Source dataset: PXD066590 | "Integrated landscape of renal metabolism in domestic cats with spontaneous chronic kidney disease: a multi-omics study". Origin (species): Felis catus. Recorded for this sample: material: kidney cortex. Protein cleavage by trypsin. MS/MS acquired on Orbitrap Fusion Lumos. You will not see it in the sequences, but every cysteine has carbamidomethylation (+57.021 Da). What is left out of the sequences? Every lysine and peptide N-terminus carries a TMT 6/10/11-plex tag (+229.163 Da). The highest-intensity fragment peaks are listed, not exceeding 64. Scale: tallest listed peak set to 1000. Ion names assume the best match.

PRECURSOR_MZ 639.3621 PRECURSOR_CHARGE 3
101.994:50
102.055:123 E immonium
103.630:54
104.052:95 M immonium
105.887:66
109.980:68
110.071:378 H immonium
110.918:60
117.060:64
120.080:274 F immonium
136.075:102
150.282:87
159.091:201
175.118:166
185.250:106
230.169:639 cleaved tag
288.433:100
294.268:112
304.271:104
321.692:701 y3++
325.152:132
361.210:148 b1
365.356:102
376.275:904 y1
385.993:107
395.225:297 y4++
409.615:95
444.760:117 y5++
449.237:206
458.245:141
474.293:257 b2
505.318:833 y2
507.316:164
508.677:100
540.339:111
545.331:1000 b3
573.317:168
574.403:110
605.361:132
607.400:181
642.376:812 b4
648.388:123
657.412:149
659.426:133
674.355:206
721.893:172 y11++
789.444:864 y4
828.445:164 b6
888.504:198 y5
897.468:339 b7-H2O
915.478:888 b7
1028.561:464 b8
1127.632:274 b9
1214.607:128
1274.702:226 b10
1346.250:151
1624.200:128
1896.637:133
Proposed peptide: MIAPEGSLVFHEK (prob. 99%)
Modifications: only the fixed ones | Calculated monoisotopic mass: 1915.0643 Da | Precursor mass error: +0.1 ppm | Explained intensity: 71% | Backbone bonds with an ion: 11 of 12 | From protein: Phosphatidylinositol transfer protein beta isoform (PITPNB, A0ABI8AA71) | Residues: 74-86 | Observed mass: 1915.064 Da | Stretches of unproven order: E5-G6